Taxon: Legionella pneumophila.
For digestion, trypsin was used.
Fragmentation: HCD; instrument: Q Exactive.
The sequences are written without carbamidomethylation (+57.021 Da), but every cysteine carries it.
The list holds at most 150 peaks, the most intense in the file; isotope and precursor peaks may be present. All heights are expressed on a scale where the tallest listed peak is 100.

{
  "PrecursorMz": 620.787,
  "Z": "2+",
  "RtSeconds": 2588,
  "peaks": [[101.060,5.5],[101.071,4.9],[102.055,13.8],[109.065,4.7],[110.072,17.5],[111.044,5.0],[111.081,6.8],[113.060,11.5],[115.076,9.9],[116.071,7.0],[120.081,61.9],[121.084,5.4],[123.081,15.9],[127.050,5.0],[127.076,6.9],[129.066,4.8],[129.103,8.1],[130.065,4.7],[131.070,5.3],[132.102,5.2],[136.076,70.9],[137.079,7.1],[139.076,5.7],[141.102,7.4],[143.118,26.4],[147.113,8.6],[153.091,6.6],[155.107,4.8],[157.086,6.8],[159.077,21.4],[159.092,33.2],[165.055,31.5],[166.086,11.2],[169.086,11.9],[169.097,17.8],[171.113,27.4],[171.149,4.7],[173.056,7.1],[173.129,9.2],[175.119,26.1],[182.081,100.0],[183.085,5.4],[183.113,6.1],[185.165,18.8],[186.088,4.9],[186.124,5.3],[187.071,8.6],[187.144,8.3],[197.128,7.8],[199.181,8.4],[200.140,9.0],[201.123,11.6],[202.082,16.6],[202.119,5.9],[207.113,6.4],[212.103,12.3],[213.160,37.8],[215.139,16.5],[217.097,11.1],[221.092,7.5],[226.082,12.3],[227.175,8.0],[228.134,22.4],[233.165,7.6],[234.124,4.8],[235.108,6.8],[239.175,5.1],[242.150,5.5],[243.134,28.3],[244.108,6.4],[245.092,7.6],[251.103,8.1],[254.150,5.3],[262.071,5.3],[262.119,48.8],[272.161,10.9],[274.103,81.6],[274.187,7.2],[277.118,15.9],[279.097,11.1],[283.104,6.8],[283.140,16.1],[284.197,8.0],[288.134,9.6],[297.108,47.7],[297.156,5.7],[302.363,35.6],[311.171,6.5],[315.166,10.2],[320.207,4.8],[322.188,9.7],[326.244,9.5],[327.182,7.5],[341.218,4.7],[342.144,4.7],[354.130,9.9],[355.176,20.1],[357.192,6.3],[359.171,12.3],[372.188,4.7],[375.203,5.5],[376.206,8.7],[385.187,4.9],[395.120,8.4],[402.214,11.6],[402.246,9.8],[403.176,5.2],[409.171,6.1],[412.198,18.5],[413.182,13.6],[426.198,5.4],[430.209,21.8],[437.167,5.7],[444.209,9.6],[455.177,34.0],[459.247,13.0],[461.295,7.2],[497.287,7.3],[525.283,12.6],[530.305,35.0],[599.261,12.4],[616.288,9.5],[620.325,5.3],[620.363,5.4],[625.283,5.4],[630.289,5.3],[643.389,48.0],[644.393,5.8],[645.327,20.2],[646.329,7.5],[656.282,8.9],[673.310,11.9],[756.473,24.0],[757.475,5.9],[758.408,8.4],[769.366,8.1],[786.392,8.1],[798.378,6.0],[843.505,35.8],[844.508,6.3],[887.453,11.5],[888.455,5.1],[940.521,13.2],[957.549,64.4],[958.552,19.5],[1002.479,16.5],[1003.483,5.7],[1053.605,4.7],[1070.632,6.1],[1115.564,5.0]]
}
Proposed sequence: FNPAWGITGDY
Match probability: 0.99
Modified residues: none
Monoisotopic mass: 1239.5560 Da
Explained intensity: 37%
Protein match: LPS-assembly protein LptD (lptD, Q5ZYR4)
Taxon: Legionella pneumophila
Neutral mass: 1239.559 Da
Cleavage: one end was not made by the enzyme
Annotated peaks:
F immonium	120.081
F immonium 13C	121.084
Y immonium	136.076
Y immonium 13C	137.079
W immonium	159.092
y1	182.081
y1 13C	183.085
a2	234.124
b2-H2O	244.108
b2-NH3	245.092
int. GIT-H2O	254.150
b2	262.119
int. GIT	272.161
int. TGD	274.103
y2-H2O	279.097
int. NPA	283.140
y2	297.108
b3-NH3	342.144
y3	354.130
int. PAW	355.176
int. WGI	357.192
b3	359.171
a4	402.214
b4-H2O	412.198
b4-NH3	413.182
b4	430.209
y4-H2O	437.167
y4	455.177
int. PAWGI	525.283
b5-NH3	599.261
b5	616.288
y6	625.283
b6-NH3	656.282
b6	673.310
b7-NH3	769.366
b7	786.392